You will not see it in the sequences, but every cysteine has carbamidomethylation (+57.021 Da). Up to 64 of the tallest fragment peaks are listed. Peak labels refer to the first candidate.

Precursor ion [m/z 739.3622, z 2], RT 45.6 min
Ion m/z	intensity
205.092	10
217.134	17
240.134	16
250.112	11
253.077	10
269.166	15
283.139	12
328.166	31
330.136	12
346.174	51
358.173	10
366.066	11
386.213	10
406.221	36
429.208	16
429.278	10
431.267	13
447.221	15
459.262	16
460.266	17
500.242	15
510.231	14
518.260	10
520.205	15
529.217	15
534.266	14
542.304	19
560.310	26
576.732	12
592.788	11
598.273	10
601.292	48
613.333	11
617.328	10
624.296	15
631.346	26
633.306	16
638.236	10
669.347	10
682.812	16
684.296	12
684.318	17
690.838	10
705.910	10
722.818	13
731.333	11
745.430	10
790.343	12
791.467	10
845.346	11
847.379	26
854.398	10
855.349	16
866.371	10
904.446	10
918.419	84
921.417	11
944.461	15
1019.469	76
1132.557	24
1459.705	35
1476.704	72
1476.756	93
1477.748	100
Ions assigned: b3-H2O = 328.166, b3 = 346.174, a4 = 431.267, b4 = 459.262, y9²⁺ = 510.231, b5-H2O = 542.304, b5 = 560.310, b6-H2O = 613.333, b6 = 631.346, y12²⁺ = 682.812, y6 = 684.318, y7 = 847.379, y8 = 918.419, y9 = 1019.469, y10 = 1132.557
Matches:
#1 LTMLTAYDYSTAK (0.99)
Error: -4.9 ppm | Share of listed intensity explained: 33% | Cleavages seen: 6 of 12 | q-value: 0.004 | Observed mass: 1476.710 Da | Order not shown by the fragments: T2-M3, D8-K13

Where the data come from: Proteolytic enzyme: trypsin.